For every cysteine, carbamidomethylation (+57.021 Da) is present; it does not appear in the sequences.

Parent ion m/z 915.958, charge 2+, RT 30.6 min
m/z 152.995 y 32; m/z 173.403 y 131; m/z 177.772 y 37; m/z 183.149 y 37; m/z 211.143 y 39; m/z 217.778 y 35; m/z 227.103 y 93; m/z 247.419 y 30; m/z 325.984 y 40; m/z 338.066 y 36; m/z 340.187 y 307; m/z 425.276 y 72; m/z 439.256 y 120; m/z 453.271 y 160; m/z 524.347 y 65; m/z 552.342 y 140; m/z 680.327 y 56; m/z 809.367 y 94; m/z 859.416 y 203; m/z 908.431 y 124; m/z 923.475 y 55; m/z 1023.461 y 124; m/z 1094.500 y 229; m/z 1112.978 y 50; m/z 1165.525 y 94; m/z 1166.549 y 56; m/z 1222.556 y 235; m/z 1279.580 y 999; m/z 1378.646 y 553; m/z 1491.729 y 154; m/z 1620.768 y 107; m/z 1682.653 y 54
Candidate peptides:
1. IPEIVGGAADVESSTETR (prob. 99%)
Modified residues: none
Theoretical neutral mass: 1829.9007 Da
Intensity explained: 89%
Source protein: Transketolase (tkt1, A0A0D8FXP6)
Protein positions: 377-394
Protein's organism: Ferrimicrobium acidiphilum
Measured neutral mass: 1829.901 Da
Order taken from the database: S13-R18
Peak annotations: 183.149 -> a2 | 211.143 -> b2 | 227.103 -> int(PE) | 340.187 -> b3 | 425.276 -> a4 | 439.256 -> int(PEIV) | 453.271 -> b4 | 524.347 -> a5 | 552.342 -> b5 | 680.327 -> y6 | 809.367 -> y7 | 859.416 -> y17^2 | 908.431 -> y8 | 923.475 -> b10 | 1023.461 -> y9 | 1094.500 -> y10 | 1165.525 -> y11 | 1222.556 -> y12 | 1279.580 -> y13 | 1378.646 -> y14 | 1491.729 -> y15 | 1620.768 -> y16

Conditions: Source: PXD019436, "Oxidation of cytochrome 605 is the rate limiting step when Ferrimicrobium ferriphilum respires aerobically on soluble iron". The origin of the sample is Ferrimicrobium acidiphilum DSM 19497. Sample conditions: strain: DSM 19497; material: cells. Peptides were generated by digestion with trypsin. Fragment spectra were generated by HCD and measured on Orbitrap Fusion.